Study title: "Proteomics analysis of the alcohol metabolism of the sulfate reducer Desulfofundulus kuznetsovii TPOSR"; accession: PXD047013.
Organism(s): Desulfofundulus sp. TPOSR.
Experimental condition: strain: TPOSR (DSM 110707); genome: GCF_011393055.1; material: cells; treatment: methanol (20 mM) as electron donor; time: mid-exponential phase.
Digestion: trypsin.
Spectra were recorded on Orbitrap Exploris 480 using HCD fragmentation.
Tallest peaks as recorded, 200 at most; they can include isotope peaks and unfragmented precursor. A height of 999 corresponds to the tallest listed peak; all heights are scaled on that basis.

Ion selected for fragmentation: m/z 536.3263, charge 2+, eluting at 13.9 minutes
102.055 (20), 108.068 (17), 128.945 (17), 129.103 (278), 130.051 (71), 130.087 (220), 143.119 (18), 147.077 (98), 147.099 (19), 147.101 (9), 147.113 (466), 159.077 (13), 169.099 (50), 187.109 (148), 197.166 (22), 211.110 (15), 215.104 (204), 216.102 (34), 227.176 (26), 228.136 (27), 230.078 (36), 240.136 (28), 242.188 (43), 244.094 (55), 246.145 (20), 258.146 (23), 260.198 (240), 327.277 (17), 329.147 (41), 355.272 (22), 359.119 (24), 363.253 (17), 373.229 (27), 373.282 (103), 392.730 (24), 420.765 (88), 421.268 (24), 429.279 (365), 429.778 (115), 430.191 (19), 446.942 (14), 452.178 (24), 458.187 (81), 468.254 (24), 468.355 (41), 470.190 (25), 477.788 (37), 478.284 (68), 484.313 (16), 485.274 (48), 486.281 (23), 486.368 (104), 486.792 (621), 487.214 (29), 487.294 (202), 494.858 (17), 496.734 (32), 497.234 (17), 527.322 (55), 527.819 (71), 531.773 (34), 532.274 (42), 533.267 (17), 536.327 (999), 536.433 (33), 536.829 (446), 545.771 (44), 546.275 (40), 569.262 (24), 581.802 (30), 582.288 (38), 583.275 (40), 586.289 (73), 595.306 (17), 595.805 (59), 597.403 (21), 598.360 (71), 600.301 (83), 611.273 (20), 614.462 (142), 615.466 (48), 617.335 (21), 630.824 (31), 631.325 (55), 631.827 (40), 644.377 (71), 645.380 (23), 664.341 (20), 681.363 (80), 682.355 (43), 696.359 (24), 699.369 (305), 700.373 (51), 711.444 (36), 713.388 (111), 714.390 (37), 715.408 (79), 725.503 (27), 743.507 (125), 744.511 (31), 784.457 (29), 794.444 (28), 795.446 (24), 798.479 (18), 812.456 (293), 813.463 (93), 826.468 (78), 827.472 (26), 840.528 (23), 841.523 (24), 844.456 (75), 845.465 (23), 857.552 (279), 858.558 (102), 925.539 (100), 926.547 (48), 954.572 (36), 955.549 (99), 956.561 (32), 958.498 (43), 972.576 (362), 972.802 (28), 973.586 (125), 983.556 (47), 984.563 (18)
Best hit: VDNEKIILK
Conf.: 99%
Precursor error: +4.2 ppm; Bond coverage: 8 of 8; Measured neutral mass: 1070.638 Da; Peptide ends: one end was not made by the enzyme; Residues whose order the peaks leave open: none
Fragment assignments:
- 147.113: y(1)
- 260.198: y(2)
- 373.282: y(3)
- 486.368: y(4)
- 614.462: y(5)
- 743.507: y(6)
- 857.552: y(7)
- 429.279: y(7)(2+)
- 972.576: y(8)
- 486.792: y(8)(2+)
- 215.104: b(2)
- 329.147: b(3)
- 458.187: b(4)
- 586.289: b(5)
- 699.369: b(6)
- 812.456: b(7)
- 925.539: b(8)
- 129.103: y(1)-H2O
- 130.087: y(1)-NH3
- 242.188: y(2)-H2O
- 355.272: y(3)-H2O
- 468.355: y(4)-H2O
- 363.253: y(6)-H2O(2+)
- 840.528: y(7)-NH3
- 420.765: y(7)-NH3(2+)
- 954.572: y(8)-H2O
- 955.549: y(8)-NH3
- 477.788: y(8)-H2O(2+)
- 569.262: b(5)-NH3
- 681.363: b(6)-H2O
- 794.444: b(7)-H2O
- 187.109: a(2)
- 784.457: a(7)
- 527.322: precursor-H2O(2+)
- 527.819: precursor-NH3(2+)
- 536.327: precursor(2+)
- 227.176: int II
- 230.078: int DN
- 240.136: int EK-H2O
- 244.094: int NE
- 258.146: int EK
- 359.119: int DNE
- 484.313: int EKII
- 485.274: int NEKI
- 487.214: int DNEK
- 102.055: Imm-E
- 421.268: y(7)-NH3(2+) iso1
- 429.778: y(7)(2+) iso1
- 486.281: int NEKI iso1
- 487.294: y(8)(2+) iso1
- 536.829: precursor(2+) iso1
- 615.466: y(5) iso1
- 700.373: b(6) iso1
- 744.511: y(6) iso1
- 795.446: b(7)-H2O iso1
- 813.463: b(7) iso1
- 858.558: y(7) iso1
- 926.547: b(8) iso1
- 956.561: y(8)-NH3 iso1
- 973.586: y(8) iso1